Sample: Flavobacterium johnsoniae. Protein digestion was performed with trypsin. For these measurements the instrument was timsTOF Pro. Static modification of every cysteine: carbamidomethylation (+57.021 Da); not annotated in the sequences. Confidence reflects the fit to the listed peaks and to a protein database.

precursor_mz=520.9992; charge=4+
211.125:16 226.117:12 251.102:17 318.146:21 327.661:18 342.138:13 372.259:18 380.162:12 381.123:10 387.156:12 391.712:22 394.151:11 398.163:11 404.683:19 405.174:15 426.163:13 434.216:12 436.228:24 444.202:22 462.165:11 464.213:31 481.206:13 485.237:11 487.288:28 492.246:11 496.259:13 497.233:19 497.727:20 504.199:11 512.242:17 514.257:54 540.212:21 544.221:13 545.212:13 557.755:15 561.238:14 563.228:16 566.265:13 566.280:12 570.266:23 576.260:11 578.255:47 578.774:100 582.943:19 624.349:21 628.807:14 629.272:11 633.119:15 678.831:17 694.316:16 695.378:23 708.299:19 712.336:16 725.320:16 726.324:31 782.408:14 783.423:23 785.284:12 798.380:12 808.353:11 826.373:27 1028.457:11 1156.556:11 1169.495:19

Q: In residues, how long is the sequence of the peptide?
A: Length: 18 residues.

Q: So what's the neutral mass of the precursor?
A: Taking the proton mass 1.00728 off the m/z and then multiplying by 4 gives 2079.968 Da.

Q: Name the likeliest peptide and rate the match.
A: GKDYNFTVENMSAHDKPK
Chance of being right: 0.99

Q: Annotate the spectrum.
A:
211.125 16 n/a
226.117 12 n/a
251.102 17 n/a
318.146 21 n/a
327.661 18 n/a
342.138 13 n/a
372.259 18 y3
380.162 12 n/a
381.123 10 n/a
387.156 12 n/a
391.712 22 y7++
394.151 11 n/a
398.163 11 n/a
404.683 19 b7-H2O++
405.174 15 b7-NH3++
426.163 13 n/a
434.216 12 n/a
436.228 24 n/a
444.202 22 n/a
462.165 11 internal-ENMS
464.213 31 b4
481.206 13 n/a
485.237 11 n/a
487.288 28 y4
492.246 11 n/a
496.259 13 n/a
497.233 19 n/a
497.727 20 n/a
504.199 11 n/a
512.242 17 n/a
514.257 54 y9++
540.212 21 internal-DYNF
544.221 13 n/a
545.212 13 n/a
557.755 15 n/a
561.238 14 b5-NH3
563.228 16 n/a
566.265 13 n/a
566.280 12 n/a
570.266 23 y10-NH3++
576.260 11 b10-NH3++
578.255 47 b5
578.774 100 y10++
582.943 19 n/a
624.349 21 y5
628.807 14 n/a
629.272 11 n/a
633.119 15 n/a
678.831 17 y12++
694.316 16 n/a
695.378 23 y6
708.299 19 b6-NH3
712.336 16 n/a
725.320 16 b6
726.324 31 n/a
782.408 14 y7
783.423 23 n/a
785.284 12 n/a
798.380 12 a7
808.353 11 b7-H2O
826.373 27 b7
1028.457 11 n/a
1156.556 11 y10
1169.495 19 n/a

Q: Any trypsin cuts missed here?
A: Missed cleavage count: 1; located after K2.

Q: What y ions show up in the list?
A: y3, y4, y5, y6, y7, y9, y10 and y12.